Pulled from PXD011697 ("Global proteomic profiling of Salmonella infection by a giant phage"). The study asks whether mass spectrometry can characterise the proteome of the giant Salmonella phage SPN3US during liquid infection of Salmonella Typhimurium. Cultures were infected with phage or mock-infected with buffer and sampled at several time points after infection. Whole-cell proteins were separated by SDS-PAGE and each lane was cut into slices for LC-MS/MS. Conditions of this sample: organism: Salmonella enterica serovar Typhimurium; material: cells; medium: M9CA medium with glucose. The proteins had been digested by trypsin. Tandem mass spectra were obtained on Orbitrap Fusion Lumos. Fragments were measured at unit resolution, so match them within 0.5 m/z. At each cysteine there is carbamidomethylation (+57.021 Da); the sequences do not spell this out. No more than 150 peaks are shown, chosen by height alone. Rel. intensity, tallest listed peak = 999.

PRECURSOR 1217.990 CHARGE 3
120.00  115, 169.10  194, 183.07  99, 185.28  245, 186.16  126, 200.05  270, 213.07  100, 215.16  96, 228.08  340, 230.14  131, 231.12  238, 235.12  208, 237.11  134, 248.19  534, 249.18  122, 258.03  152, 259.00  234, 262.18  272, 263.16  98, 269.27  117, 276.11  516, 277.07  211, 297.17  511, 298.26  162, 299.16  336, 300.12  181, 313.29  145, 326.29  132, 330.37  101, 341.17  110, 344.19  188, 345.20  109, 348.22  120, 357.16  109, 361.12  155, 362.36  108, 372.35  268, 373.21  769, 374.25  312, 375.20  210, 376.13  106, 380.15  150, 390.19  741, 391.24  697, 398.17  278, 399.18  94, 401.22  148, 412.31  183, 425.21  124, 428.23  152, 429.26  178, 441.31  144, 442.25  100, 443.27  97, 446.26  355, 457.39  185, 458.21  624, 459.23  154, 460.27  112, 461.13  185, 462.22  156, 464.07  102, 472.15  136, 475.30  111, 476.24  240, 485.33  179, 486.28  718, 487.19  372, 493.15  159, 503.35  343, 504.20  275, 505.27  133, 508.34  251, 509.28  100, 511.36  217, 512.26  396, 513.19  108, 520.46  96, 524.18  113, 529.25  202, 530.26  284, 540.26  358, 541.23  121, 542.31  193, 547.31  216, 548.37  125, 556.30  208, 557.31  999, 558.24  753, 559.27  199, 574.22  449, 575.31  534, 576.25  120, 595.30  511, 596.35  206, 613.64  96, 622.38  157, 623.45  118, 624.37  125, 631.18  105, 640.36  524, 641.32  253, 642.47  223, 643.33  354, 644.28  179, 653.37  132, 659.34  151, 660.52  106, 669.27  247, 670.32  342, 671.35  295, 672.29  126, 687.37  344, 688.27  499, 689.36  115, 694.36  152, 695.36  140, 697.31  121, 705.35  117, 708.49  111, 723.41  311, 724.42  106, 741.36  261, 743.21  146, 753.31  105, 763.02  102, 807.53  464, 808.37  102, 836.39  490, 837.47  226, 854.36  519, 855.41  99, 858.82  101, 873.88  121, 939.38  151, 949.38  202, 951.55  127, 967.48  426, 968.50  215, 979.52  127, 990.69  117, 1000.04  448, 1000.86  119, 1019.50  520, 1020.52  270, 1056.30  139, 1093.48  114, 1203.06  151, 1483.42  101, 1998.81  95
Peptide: QFNIALPAQTLETLIPHVQ(deam)VTSTEPDLVSFLTK, 55%; or Q(deam)FNIALPAQTLETLIPHVQVTSTEPDLVSFLTK, 15%; or QFN(deam)IALPAQTLETLIPHVQVTSTEPDLVSFLTK, 15%
Neutral mass: 3650.948 Da
Peaks accounted for (top candidate): 390.19 [b3] | 248.19 [y2] | 1019.50 [y9] | 276.11 [b2] | 595.30 [y5] | 807.53 [y7] | 574.22 [b5] | 1000.04 [y18++] | 687.37 [b6] | 503.35 [b4] | 670.32 [b6-NH3] | 1020.52 [y9 M+1] | 508.34 [y4] | 231.12 [y2-NH3] | 556.30 [b5-H2O] | 596.35 [y5 M+1] | 344.19 [y3-NH3 or b6++] | 361.12 [y3] | 694.36 [y6] | 659.34 [a6] | 230.14 [y2-H2O] | 951.55 [y17++] | 120.00 [imm. F] | 808.37 [y7 M+1] | 1483.42 [y27++] | 509.28 [y4 M+1]